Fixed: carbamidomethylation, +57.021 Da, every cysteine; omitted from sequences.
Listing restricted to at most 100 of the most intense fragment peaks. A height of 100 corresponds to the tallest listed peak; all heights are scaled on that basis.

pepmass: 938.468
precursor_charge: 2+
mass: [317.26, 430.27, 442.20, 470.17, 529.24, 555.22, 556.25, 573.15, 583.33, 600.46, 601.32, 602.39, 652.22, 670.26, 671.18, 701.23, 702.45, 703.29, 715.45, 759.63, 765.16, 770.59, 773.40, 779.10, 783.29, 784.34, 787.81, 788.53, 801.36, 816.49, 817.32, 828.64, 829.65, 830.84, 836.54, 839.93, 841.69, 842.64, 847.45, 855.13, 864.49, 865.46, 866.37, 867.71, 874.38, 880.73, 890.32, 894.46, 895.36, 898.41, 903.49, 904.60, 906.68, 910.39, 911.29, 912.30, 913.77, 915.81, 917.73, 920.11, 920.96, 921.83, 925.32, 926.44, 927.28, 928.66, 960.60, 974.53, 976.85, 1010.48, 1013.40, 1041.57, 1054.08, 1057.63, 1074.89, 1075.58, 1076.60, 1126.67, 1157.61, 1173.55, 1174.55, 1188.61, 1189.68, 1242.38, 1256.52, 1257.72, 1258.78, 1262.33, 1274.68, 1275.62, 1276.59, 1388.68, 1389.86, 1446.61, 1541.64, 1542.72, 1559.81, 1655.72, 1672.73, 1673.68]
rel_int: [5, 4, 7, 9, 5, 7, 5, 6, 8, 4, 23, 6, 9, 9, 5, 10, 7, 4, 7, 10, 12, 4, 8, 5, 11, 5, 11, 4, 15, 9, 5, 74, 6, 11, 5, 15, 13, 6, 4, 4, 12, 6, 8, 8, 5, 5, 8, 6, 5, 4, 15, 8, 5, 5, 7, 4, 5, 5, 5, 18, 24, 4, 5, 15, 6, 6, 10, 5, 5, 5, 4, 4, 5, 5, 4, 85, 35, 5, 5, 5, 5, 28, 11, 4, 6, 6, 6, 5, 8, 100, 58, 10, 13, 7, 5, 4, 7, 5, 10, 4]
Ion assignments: y3 (317.26) | y4 (430.27) | b4-H2O (470.17) | a5 (573.15) | b5-H2O (583.33) | b5 (601.32) | b5 13C (602.39) | b6-H2O (670.26) | b6-H2O 13C (671.18) | y7 (715.45) | a7 (773.40) | b7-H2O (783.29) | y15^2 (787.81) | b7 (801.36) | y8 (816.49) | y8 13C (817.32) | b8-H2O (898.41) | y9 (903.49) | y9 13C (904.60) | y10 (960.60) | y11 (1075.58) | y11 13C (1076.60) | y12 (1188.61) | y12 13C (1189.68) | y13 (1275.62) | y13 13C (1276.59) | y14 (1388.68) | b14 (1446.61) | b15-H2O (1541.64) | b15 (1559.81) | b16-NH3 (1655.72) | b16 (1672.73) | b16 13C (1673.68)
Possible peptides:
1. EGDWISLN[+0.9840]GSTGEVILGK	0.98
Formula: C82H130N20O30
Intensity explained: 51%
Backbone bonds with an ion: 12 of 17
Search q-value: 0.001
From protein: Pyruvate, phosphate dikinase (KP509_21G000900, A0A8T2S8S2)
Species: Ceratopteris richardii

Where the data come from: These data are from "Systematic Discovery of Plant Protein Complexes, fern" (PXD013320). Organism of origin: Ceratopteris richardii. Conditions of this sample: run type: fraction series; material: frond extract; extract: native extract, size exclusion chromatography. The protease used was trypsin. Instrument | Orbitrap Fusion. Fragments were measured at unit resolution, so match them within 0.5 m/z.